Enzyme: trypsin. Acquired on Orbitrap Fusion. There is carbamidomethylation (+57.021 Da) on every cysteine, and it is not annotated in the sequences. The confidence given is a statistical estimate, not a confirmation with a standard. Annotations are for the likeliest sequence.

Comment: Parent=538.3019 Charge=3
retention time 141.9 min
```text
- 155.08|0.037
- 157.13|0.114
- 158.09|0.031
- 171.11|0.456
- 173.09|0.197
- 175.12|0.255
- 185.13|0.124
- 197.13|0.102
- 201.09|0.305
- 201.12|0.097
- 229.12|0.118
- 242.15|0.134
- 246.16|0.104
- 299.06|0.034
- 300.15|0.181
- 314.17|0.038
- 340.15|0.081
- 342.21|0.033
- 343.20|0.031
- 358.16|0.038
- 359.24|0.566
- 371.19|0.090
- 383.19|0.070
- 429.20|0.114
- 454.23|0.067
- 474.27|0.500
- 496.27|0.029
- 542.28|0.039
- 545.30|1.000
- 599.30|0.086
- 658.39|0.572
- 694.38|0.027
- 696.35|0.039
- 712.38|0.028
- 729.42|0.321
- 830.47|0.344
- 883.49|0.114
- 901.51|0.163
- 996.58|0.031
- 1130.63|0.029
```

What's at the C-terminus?
R = arginine.

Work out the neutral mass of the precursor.
Subtract 1.00728 from the m/z and multiply the result by 3: 1611.884 Da.

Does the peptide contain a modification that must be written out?
No, none to report.

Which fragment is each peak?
{"internal AT-H2O": 155.08, "internal LA-CO": 157.13, "y1-NH3": 158.09, "b2": 171.11, "internal AT": 173.09, "y1": 175.12, "internal LA": 185.13, "internal AE": 201.09, "internal LD-CO": 201.12, "internal LD": 229.12, "b3": 242.15, "y2": 246.16, "internal DLA": 300.15, "internal LAE": 314.17, "internal ELD-H2O": 340.15, "y3-NH3": 342.21, "a4": 343.20, "internal ELD": 358.16, "y3": 359.24, "b4": 371.19, "internal AELD": 429.20, "y4": 474.27, "y5": 545.30, "b6": 599.30, "y6": 658.39, "b7-H2O": 694.38, "b7": 712.38, "y7": 729.42, "y8": 830.47, "y9-H2O": 883.49, "y9": 901.51, "y10-H2O": 996.58}

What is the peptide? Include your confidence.
GLAELDLATALADLAR (almost certain, 99%)

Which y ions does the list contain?
y1, y2, y3, y4, y5, y6, y7, y8 and y9.

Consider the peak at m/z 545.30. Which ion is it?
m/z 545.30 is assigned as y5, that is, the last 5 residues (ADLAR), charge 1+.